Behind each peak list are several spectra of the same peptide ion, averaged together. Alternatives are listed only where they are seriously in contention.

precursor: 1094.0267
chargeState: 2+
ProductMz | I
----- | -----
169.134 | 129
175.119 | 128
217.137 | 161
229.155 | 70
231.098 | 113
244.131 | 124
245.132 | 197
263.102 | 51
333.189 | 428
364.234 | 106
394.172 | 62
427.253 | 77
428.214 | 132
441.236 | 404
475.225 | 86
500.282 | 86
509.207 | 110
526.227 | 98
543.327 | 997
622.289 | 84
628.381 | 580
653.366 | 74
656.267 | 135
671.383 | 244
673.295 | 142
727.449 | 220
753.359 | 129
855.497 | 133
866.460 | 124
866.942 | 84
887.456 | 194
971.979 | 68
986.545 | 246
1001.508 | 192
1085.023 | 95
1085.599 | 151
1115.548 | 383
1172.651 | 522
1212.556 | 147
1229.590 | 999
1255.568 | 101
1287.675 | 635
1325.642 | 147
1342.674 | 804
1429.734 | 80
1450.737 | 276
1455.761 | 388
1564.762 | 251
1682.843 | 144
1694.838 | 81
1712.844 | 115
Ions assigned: 217.137 (a2), 231.098 (internal-TE), 245.132 (b2), 263.102 (internal-FN[+0.9840]), 475.225 (b4), 509.207 (internal-MTEF), 622.289 (b5), 628.381 (y5), 727.449 (y6), 855.497 (y7), 971.979 (y16^2), 986.545 (y8), 1085.023 (precursor-18^2), 1085.599 (y9), 1172.651 (y10), 1287.675 (y11), 1450.737 (y12), 1694.838 (y14-18), 1712.844 (y14)
Assignment: LMTEFN[+0.9840]YN[+0.9840]SVMQVPRVEK 0.99
Modifications: deamidation on N6 and deamidation on N8
Calculated monoisotopic mass: 2186.0388 Da
Intensity explained: 34%
Cleavages seen: 11 of 17
Source protein: Large ribosomal subunit protein uL5 (rplE, P62399)
Order not fixed by the main ion series: L1-M2, T3-E4, P14-K18

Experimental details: The sample was prepared from Escherichia coli. Fragmented by HCD.